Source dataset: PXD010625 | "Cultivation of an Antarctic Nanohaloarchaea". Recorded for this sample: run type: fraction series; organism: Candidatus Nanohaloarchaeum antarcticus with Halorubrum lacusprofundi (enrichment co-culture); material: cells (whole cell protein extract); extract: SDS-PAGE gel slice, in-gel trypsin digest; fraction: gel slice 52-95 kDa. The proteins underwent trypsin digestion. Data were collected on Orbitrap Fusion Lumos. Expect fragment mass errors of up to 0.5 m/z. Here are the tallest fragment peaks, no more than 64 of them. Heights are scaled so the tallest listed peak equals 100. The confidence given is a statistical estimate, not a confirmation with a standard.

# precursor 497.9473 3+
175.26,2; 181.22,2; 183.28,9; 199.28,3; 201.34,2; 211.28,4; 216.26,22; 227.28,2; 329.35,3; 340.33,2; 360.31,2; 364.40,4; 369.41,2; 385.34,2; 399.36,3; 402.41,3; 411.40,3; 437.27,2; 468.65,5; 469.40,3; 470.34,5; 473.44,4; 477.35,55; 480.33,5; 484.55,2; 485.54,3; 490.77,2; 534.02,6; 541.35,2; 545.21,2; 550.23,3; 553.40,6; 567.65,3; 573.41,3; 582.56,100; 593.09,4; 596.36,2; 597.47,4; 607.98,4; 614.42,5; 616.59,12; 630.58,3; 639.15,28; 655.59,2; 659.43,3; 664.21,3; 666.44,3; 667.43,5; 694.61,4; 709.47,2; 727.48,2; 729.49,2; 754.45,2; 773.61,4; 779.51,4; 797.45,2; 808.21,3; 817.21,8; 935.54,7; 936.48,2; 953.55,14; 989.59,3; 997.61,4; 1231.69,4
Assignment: SQIPIPELPDARR
Posterior probability: 99%
Not ruled out: n/a
Modifications: none; Molecular formula: C65H110N20O20; Precursor error: -0.3 ppm; Share of listed intensity explained: 59%; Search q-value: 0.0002; Precursor neutral mass: 1490.820 Da
Labelled peaks:
175.26 y1
216.26 b2
329.35 b3
364.40 y6 2+
385.34 y3-NH3
402.41 y3
477.35 y8 2+
534.02 y9 2+
582.56 y10 2+
596.36 y5-H2O
614.42 y5
639.15 y11 2+
659.43 b12 2+
727.48 y6
953.55 y8